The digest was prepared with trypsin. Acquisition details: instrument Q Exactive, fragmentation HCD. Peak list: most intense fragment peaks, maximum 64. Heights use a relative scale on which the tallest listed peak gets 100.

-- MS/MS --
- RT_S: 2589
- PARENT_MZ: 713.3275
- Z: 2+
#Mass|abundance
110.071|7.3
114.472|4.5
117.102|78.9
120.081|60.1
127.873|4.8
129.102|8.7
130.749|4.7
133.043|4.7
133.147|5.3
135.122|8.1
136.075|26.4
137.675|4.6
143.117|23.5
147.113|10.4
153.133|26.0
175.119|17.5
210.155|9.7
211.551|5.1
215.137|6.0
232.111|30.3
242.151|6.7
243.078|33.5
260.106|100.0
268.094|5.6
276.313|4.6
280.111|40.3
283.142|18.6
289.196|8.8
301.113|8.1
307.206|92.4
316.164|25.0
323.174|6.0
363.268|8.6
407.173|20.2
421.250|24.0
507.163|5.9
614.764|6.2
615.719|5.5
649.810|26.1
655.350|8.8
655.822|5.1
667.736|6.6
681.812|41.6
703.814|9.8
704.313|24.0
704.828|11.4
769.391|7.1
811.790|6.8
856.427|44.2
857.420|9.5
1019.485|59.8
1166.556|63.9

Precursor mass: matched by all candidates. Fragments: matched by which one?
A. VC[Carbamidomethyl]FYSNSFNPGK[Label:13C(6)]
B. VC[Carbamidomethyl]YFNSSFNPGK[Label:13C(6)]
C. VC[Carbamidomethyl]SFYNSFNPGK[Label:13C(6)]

Chosen: A (VC[Carbamidomethyl]FYSNSFNPGK[Label:13C(6)]). Totals of matched b and y ions: 11 for A, 8 for B and 8 for C.

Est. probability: 0.99
Ions assigned:
m/z 153.133: y1+
m/z 210.155: y2+
m/z 307.206: y3+
m/z 421.250: y4+
m/z 655.350: y6+
m/z 769.391: y7+
m/z 856.427: y8+
m/z 1019.485: y9+
m/z 1166.556: y10+
m/z 260.106: b2+
m/z 407.173: b3+
m/z 135.122: y1-H2O+
m/z 289.196: y3-H2O+
m/z 232.111: a2+
m/z 120.081: F immonium
m/z 133.043: C(cam) immonium
m/z 136.075: Y immonium